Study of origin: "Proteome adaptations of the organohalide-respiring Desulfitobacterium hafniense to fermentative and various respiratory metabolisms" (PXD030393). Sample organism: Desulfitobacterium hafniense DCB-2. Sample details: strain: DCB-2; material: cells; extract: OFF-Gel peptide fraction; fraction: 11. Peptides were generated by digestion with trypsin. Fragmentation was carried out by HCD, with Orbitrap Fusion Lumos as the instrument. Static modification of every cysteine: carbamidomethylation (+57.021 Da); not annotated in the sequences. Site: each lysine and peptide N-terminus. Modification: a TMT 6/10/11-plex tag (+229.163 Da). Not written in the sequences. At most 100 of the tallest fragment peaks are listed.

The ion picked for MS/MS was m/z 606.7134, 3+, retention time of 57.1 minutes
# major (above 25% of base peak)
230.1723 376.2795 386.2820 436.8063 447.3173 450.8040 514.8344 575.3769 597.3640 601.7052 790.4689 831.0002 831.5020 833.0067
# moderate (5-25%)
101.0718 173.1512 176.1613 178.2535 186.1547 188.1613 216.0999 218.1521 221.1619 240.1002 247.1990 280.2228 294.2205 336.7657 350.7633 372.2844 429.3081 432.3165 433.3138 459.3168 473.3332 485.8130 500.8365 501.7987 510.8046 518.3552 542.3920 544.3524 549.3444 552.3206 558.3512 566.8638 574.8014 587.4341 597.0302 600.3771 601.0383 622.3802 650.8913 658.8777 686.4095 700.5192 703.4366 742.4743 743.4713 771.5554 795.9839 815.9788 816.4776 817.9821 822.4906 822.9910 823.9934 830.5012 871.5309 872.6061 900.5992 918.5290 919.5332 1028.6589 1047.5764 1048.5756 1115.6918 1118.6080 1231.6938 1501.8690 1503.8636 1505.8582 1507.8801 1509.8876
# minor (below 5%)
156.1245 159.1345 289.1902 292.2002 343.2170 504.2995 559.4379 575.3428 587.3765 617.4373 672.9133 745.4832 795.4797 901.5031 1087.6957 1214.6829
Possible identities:
- KLAEQSQGAAK 99%
PTMs: only the fixed ones; Elemental formula: C71[13C]12H143N18[15N]3O23; Calculated monoisotopic mass: 1817.0979 Da; Explained intensity: 52%; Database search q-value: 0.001; Source protein: Methyl-accepting chemotaxis sensory transducer with Cache sensor (Dhaf_0078, B8FY42); Residues: 448-458; Organism: Desulfitobacterium hafniense; Residues the ladder does not order: none
Labelled peaks:
230.1723: cleaved tag
575.3769: y4
450.8040: b4²⁺
376.2795: y1
447.3173: y2
514.8344: b5²⁺
386.2820: b3²⁺
790.4689: y6
686.4095: b9²⁺
587.4341: b1
518.3552: y3
294.2205: b1²⁺
650.8913: b8²⁺
601.0383: precursor-NH3³⁺
350.7633: b2²⁺
703.4366: y5
558.3512: b6²⁺
900.5992: b4
1028.6589: b5
622.3802: b7²⁺
700.5192: b2
771.5554: b3
919.5332: y7 isotope
918.5290: y7
1118.6080: y9
1231.6938: y10
429.3081: y2-H2O
216.0999: int(QS)
101.0718: imm. Q
872.6061: a4
549.3444: b6-H2O²⁺
1115.6918: b6
1047.5764: y8
901.5031: y7-NH3
1087.6957: a6
559.4379: a1